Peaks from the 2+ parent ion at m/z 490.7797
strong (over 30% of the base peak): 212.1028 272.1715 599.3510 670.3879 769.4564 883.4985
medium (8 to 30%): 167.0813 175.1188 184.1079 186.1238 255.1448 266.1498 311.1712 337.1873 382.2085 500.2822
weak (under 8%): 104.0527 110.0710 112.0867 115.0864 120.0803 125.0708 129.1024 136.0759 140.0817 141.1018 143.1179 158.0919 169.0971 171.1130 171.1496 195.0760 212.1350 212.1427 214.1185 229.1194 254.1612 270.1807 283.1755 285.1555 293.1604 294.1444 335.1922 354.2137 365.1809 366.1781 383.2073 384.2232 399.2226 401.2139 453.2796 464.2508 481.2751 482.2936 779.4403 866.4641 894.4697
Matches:
1) PNVAVVEPR (confident)
PTMs: none | Calculated mass: 979.5451 Da | Precursor error: -0.2 ppm | Backbone bonds with an ion: 8 of 8 | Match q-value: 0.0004 | Observed mass: 979.545 Da | Peptide ends: one end was not made by the enzyme | Residues whose order the peaks leave open: none
Assignments: b(2) at 212.1028; y(2) at 272.1715; y(6) at 670.3879; y(5) at 599.3510; y(7) at 769.4564; y(8) at 883.4985; y(4) at 500.2822; b(3) at 311.1712; y(2)-NH3 at 255.1448; a(2) at 184.1079; b(4) at 382.2085; y(1) at 175.1188; int(NV-CO) at 186.1238; b(4)-NH3 at 365.1809; y(8)-NH3 at 866.4641; b(3)-NH3 at 294.1444; y(3) at 401.2139; int(NV) at 214.1185; int(VAV) at 270.1807; a(3) at 283.1755; int(VA) at 171.1130; int(NVA) at 285.1555; b(2)-NH3 at 195.0760; a(4) at 354.2137; int(VA-CO) at 143.1179; y(3)-H2O at 383.2073; y(1)-NH3 at 158.0919; b(5) at 481.2751; imm(R-NH3) at 112.0867; int(AVVE) at 399.2226; y(2)-H2O at 254.1612; b(5)-NH3 at 464.2508; int(NVAV) at 384.2232; int(VE) at 229.1194; a(5) at 453.2796; b(3)-H2O at 293.1604

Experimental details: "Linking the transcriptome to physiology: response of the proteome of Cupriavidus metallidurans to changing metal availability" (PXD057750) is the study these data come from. The biological source of the sample is Cupriavidus metallidurans CH34. Recorded for this sample: medium: Tris-buffered mineral salt medium with sodium gluconate. Cleavage enzyme: trypsin. Fragmentation by HCD; spectra measured on Orbitrap Exploris 480.